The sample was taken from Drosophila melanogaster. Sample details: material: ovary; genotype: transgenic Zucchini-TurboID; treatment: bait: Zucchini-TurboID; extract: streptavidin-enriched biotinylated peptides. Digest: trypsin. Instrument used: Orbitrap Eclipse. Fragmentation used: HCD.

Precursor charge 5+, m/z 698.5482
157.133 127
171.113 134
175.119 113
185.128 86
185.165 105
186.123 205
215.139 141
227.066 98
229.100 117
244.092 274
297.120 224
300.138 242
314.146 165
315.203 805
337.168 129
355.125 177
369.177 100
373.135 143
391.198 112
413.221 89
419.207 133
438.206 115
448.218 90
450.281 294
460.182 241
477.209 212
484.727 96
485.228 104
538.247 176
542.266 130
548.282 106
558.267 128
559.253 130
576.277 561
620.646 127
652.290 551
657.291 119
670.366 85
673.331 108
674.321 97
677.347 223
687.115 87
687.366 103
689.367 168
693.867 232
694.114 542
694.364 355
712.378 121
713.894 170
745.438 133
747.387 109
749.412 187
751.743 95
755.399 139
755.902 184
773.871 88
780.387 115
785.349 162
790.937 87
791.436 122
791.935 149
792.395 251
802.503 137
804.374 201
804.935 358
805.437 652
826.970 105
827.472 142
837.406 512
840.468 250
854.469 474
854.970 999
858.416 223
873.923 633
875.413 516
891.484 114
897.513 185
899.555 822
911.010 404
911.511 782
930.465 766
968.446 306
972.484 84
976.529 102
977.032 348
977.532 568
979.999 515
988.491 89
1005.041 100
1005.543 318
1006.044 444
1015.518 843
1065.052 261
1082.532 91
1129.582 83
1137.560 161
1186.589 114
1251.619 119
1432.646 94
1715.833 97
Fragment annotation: 315.203 -> y3 | 689.367 -> y6 | 712.378 -> y13^2 | 792.395 -> y14^2 | 873.923 -> y15^2 | 930.465 -> y16^2 | 620.646 -> y16^3 | 979.999 -> y17^2 | 1015.518 -> y18^2 | 677.347 -> y18^3 | 1065.052 -> y19^2 | 1186.589 -> y21^2 | 314.146 -> b3 | 477.209 -> b4 | 576.277 -> b5 | 673.331 -> b6 | 804.374 -> b7 | 875.413 -> b8 | 988.491 -> b9 | 297.120 -> b3-NH3 | 460.182 -> b4-NH3 | 558.267 -> b5-H2O | 559.253 -> b5-NH3 | 548.282 -> a5 | 300.138 -> int PMA | 355.125 -> int EDQ-H2O | 373.135 -> int EDQ | 391.198 -> int QYV | 413.221 -> int PMAI | 448.218 -> int GQYV | 542.266 -> int PMAIE | 657.291 -> int PMAIED
Ranking:
#1 QGQYVPMAIEDQVAVIYC[Carbamidomethyl]GVRGHLDKMDPAK 99%
Calculated monoisotopic mass: 3487.7051 Da | Precursor error: -0.1 ppm | Bond coverage: 17 of 30 | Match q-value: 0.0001 | Protein match: ATP synthase subunit alpha, mitochondrial (blw, P35381) | Organism: Drosophila melanogaster | Observed mass: 3487.705 Da | Residues the ladder does not order: Q1-Q3, D11-Q12, G19-D25, K26-D28, P29-K31